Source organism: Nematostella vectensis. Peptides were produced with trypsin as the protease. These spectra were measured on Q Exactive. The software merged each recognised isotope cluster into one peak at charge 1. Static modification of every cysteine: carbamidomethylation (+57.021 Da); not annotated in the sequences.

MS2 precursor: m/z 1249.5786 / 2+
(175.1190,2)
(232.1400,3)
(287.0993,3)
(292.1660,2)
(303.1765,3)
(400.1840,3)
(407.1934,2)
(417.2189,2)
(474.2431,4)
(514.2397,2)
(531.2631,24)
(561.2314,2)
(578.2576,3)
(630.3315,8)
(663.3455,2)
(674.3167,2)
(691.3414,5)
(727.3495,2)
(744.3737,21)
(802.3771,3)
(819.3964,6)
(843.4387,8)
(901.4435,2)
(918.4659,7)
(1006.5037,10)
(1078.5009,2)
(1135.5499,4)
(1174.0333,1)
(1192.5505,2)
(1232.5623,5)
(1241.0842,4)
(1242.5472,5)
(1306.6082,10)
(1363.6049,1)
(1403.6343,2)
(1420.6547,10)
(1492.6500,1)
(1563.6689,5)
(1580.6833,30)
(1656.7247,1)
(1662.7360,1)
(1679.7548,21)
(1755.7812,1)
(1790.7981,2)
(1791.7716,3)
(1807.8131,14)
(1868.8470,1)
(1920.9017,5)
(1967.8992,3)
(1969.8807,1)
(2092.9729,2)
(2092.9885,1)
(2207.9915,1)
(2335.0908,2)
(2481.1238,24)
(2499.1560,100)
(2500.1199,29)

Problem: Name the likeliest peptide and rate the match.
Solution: YKDGNLQVCNGNEYVNVGGNAGR, 0.99

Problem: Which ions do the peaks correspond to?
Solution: 175.1190 y1, 232.1400 y2, 303.1765 y3, 417.2189 y4, 474.2431 y5, 531.2631 y6, 630.3315 y7, 744.3737 y8, 843.4387 y9, 1006.5037 y10, 1135.5499 y11, 1306.6082 y13, 1420.6547 y14, 1580.6833 y15, 1679.7548 y16, 1807.8131 y17, 1920.9017 y18, 2335.0908 y22, 292.1660 b2, 407.1934 b3, 578.2576 b5, 691.3414 b6, 819.3964 b7, 918.4659 b8, 1078.5009 b9, 1192.5505 b10, 1363.6049 b12, 1492.6500 b13, 1967.8992 b17, 514.2397 y6-NH3, 727.3495 y8-NH3, 1232.5623 y12-NH3, 1403.6343 y14-NH3, 1563.6689 y15-NH3, 1662.7360 y16-NH3, 1790.7981 y17-NH3, 561.2314 b5-NH3, 674.3167 b6-NH3, 802.3771 b7-NH3, 901.4435 b8-NH3, 663.3455 a6, 287.0993 int(DGN), 400.1840 int(DGNL)

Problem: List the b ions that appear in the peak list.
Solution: b2, b3, b5, b6, b7, b8, b9, b10, b12, b13 and b17.